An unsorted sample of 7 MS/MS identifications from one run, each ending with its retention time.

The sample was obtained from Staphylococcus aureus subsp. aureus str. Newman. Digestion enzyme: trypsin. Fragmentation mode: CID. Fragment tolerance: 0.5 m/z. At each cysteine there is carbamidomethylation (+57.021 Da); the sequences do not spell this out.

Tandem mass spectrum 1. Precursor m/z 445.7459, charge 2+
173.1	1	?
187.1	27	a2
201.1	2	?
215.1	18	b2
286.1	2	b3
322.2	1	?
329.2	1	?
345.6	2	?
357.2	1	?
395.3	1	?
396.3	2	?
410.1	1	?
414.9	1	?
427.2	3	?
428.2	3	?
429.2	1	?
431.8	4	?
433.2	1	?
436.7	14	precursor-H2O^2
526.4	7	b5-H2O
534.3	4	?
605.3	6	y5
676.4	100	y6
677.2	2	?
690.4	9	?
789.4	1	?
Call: TLAEEVTK
Chance of being right: 0.99
Close rivals: none close
RT (min): 38.6

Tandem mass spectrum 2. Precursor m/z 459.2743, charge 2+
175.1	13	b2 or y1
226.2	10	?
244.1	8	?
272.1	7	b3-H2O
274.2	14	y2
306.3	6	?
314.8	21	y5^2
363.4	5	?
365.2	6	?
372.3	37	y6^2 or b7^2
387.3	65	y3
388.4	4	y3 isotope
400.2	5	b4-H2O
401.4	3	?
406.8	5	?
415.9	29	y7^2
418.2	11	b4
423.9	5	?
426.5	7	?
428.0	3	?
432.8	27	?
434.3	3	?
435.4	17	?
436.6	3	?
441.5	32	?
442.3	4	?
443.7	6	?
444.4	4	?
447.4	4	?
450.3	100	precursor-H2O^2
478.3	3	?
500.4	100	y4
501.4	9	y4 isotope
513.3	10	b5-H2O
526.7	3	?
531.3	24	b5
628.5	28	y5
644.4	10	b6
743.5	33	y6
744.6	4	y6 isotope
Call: SSDKLIVR
Chance of being right: 0.99
Close rivals: none close
RT (min): 25.3

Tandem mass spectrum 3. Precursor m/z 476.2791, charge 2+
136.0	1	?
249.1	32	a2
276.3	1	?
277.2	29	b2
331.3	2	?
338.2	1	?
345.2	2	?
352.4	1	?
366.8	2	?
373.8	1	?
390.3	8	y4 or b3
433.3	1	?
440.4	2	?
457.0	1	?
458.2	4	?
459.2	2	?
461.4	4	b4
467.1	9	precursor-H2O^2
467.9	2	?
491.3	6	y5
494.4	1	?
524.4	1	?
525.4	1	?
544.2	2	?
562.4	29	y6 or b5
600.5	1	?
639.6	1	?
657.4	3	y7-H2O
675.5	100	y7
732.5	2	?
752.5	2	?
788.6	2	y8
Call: YLIATTAAK
Chance of being right: 0.99
Close rivals: none close
RT (min): 45.2

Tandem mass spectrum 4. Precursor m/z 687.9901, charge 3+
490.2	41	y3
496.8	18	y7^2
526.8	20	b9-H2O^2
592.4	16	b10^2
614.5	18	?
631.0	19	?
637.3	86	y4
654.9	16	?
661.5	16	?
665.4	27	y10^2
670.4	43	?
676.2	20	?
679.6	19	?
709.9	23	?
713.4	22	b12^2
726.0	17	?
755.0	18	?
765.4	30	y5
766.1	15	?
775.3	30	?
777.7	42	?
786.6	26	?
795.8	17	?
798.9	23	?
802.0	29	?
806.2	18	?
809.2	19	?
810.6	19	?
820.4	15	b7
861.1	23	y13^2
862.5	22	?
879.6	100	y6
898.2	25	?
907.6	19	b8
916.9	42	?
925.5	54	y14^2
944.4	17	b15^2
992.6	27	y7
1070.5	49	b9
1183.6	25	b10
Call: VIEEDFSSYINQFEWR
Chance of being right: 0.99
Close rivals: none close
RT (min): 139.2

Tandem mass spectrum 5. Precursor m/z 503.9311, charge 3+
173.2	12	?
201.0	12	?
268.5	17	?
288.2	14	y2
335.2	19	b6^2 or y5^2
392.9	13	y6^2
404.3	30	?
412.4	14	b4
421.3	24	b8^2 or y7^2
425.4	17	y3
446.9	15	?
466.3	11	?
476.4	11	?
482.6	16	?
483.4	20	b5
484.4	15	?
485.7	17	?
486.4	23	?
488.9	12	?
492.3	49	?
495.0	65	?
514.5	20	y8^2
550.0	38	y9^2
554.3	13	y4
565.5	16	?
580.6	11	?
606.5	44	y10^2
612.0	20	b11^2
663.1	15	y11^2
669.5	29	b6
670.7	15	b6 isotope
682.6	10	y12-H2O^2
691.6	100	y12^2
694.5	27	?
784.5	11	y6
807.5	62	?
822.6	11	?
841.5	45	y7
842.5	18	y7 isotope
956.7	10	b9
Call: KGIIAWGDDEHLR
Chance of being right: 0.99
Close rivals: none close
RT (min): 65.2

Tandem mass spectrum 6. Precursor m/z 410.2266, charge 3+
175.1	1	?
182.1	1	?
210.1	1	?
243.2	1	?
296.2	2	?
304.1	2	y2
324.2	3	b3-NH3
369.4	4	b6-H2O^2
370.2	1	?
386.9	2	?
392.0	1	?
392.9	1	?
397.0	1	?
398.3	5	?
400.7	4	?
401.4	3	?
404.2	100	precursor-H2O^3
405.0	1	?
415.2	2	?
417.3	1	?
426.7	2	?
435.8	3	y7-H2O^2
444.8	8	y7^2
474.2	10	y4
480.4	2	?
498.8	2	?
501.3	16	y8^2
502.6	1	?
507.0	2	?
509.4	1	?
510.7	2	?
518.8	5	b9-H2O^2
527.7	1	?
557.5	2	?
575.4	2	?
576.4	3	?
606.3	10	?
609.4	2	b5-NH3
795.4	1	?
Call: QVIREEGLER
Chance of being right: 0.99
Close rivals: none close
RT (min): 35.0

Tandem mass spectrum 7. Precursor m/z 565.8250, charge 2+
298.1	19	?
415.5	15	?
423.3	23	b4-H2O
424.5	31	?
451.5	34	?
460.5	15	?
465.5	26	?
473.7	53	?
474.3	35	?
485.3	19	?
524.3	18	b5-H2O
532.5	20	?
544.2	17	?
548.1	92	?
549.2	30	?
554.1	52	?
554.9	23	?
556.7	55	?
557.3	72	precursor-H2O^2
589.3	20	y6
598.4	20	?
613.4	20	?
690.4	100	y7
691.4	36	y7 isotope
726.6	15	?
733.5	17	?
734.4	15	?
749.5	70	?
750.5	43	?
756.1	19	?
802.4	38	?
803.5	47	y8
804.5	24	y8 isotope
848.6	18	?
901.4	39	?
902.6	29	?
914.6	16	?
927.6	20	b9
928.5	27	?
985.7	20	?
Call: EVVITQSGIGK
Chance of being right: 0.99
Close rivals: none close
RT (min): 54.3